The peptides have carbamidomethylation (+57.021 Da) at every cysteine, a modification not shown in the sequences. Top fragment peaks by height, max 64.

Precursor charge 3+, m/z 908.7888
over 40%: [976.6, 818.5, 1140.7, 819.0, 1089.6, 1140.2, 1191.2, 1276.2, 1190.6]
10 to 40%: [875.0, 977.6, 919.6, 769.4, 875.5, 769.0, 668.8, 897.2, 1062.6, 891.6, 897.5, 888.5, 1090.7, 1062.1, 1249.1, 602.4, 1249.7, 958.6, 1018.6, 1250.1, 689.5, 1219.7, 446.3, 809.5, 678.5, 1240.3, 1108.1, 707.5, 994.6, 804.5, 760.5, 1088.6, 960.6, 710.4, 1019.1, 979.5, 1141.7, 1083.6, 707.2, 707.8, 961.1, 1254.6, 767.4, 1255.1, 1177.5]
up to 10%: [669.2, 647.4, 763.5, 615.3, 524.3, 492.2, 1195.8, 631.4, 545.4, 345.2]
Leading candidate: ENVTVVWDHVVEEVLGDDSGVTGLR [very strong]
Modifications: none
Share of listed intensity explained: 44%
Protein match: Thioredoxin reductase (BAE27_05710, A0A1E7YNZ8)
Residues: 201-225
Protein's organism: Acidithiobacillus caldus
Fragment annotation: 345.2 = y3 | 446.3 = y4 | 545.4 = y5 | 602.4 = y6 | 689.5 = y7 | 769.0 = b13^2 | 804.5 = y8 | 809.5 = b14-H2O^2 | 818.5 = b14^2 | 875.0 = b15^2 | 891.6 = y17^2 | 919.6 = y9 | 958.6 = y10-H2O | 961.1 = b17^2 | 976.6 = y10 | 977.6 = y10 isotope | 1018.6 = b18^2 | 1062.1 = b19^2 | 1089.6 = y11 | 1140.2 = b21^2 | 1190.6 = b22^2

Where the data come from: The sample derives from Acidithiobacillus caldus. Recorded for this sample: material: planktonic cells. The protease used was trypsin. Spectrometer: LTQ Orbitrap Elite. Fragment tolerance: 0.5 m/z.